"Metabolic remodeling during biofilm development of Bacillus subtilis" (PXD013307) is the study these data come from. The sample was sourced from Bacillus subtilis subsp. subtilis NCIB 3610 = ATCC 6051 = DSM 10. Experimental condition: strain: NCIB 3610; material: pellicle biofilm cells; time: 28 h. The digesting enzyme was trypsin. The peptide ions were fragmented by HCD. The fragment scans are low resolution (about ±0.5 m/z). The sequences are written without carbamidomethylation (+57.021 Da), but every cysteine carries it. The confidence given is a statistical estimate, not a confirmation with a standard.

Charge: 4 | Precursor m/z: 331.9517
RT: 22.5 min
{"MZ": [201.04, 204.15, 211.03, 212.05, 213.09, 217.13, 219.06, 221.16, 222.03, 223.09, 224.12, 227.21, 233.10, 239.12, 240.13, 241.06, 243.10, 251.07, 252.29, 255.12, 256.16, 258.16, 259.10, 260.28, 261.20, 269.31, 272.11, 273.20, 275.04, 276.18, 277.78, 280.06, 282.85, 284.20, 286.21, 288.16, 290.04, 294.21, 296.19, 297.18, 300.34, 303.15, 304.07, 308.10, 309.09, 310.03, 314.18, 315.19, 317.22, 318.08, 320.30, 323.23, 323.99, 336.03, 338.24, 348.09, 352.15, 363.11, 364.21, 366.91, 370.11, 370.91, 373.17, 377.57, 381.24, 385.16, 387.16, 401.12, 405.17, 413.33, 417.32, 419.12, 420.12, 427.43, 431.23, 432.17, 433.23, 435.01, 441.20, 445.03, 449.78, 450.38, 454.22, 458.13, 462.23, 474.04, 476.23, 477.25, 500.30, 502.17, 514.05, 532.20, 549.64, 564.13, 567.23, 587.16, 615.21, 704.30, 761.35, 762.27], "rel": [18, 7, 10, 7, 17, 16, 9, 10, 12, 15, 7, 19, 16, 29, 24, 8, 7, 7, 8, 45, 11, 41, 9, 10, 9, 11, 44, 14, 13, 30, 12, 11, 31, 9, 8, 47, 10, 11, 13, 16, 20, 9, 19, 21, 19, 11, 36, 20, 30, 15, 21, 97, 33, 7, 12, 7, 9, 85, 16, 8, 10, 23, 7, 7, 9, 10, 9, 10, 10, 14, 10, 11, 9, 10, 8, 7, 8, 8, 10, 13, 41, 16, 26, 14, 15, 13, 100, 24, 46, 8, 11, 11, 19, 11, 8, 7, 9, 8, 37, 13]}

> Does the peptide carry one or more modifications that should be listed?
No reportable modification.

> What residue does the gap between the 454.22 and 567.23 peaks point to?
Measured gap 113.01 versus residue mass 113.08: a match to leucine or isoleucine (L/I).

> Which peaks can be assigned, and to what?
y2 +IK (260.28), y3 +G (317.22), y4 +H (454.22), y5 +L (567.23), y6 +H (704.30), y7 +G (761.35), y7^2+ (381.24), y8^2+ +H (449.78), y9^2+ +T (500.30), b2 +IL (227.21), b5^2+ +VTH (282.85), y2-NH3 (243.10), y7 isotope (762.27)

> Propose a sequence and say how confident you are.
ILVTHGHLHGIK (very strong, 99%)

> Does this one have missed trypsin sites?
None were missed.

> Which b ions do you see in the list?
b2 and b5.